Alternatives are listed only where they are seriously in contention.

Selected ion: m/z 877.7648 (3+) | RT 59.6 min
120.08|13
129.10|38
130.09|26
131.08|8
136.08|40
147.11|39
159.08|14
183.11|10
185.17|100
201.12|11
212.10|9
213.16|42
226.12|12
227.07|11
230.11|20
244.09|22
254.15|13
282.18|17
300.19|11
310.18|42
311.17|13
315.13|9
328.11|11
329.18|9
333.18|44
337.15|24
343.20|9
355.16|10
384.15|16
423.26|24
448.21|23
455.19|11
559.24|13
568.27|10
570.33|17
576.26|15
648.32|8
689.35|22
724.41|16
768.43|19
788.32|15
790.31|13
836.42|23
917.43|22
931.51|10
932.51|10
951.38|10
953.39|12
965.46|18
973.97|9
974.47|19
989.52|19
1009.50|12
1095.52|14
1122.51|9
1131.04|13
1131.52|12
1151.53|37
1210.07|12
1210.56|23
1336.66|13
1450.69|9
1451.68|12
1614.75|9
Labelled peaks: 147.11 (y1) | 333.18 (y3) | 448.21 (y4) | 576.26 (y5) | 689.35 (y6) | 836.42 (y7) | 965.46 (y8) | 1151.53 (y9) | 1336.66 (y11) | 1450.69 (y12) | 917.43 (y15^2+) | 973.97 (y16^2+) | 1009.50 (y17^2+) | 1095.52 (y19^2+) | 1131.04 (y20^2+) | 1210.07 (y22^2+) | 213.16 (b2) | 300.19 (b3) | 129.10 (y1-H2O) | 130.09 (y1-NH3) | 559.24 (y5-NH3) | 1122.51 (y20-NH3^2+) | 282.18 (b3-H2O) | 185.17 (a2) | 131.08 (internal SA-CO) | 159.08 (internal SA) | 183.11 (internal LS-H2O) | 201.12 (internal LS) | 212.10 (internal SAA-H2O) | 230.11 (internal SAA) | 244.09 (internal QD) | 315.13 (internal AAGD) | 343.20 (internal LSAA) | 384.15 (internal GYY) | 120.08 (immonium F) | 136.08 (immonium Y) | 974.47 (y16^2+ isotope)
Call: VLSAAGDALGYYNGKWEFLQDGEK
Estimated probability: 99%
Runners-up: none close
Theoretical neutral mass: 2630.2653 Da; Explained intensity: 67%; Backbone bonds with an ion: 17 of 23; Protein's organism: Homo sapiens; Measured neutral mass: 2630.273 Da

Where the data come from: Derived from Homo sapiens. Fragmentation: HCD.